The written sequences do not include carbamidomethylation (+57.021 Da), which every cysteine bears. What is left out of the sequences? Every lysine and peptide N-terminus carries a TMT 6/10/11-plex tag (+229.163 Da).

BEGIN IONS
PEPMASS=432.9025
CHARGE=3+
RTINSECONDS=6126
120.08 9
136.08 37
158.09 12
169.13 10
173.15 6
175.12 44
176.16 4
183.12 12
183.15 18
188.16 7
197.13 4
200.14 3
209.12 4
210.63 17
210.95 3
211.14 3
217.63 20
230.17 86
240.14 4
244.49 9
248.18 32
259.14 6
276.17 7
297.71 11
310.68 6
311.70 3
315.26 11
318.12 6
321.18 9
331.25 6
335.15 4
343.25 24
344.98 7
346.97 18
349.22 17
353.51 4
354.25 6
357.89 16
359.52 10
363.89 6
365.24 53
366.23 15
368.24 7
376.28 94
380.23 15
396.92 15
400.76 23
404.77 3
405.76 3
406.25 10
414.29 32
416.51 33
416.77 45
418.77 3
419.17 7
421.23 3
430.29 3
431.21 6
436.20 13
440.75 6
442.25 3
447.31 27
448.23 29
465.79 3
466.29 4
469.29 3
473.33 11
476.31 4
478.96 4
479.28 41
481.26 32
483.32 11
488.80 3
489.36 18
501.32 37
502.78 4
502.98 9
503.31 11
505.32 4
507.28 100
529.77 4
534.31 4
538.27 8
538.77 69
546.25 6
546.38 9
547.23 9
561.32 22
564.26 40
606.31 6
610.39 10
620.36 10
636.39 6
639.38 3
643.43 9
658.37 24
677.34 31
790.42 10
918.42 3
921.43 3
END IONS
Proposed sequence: NYLLQCTR
Chance of being right: 0.99
PTMs: only the fixed ones
Calculated mass: 1295.6859 Da
Precursor mass error: -0.2 ppm
Bond coverage: 6 of 7
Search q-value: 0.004
Protein match: Vacuolar protein sorting-associated protein 35 (VPS35, Q96QK1)
Precursor neutral mass: 1295.686 Da
Residues the ladder does not order: N1-Y2
Explained peaks: 507.28 b2, 230.17 tag ion, 175.12 y1, 479.28 a2, 564.26 y4, 136.08 imm Y, 677.34 y5, 436.20 y3, 158.09 y1-NH3, 620.36 b3, 790.42 y6, 547.23 y4-NH3, 419.17 y3-NH3, 276.17 y2, 259.14 y2-NH3, 546.25 y4-H2O

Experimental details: The sample is from Homo sapiens. The sample: material: lung tissue; clinical group: never-smoker lung adenocarcinoma without EGFR or ALK alteration; extract: tryptic peptides, high-pH reversed-phase fraction, global proteome; fraction: 13. The enzyme used for digestion was trypsin. Instrument: Q Exactive, HCD.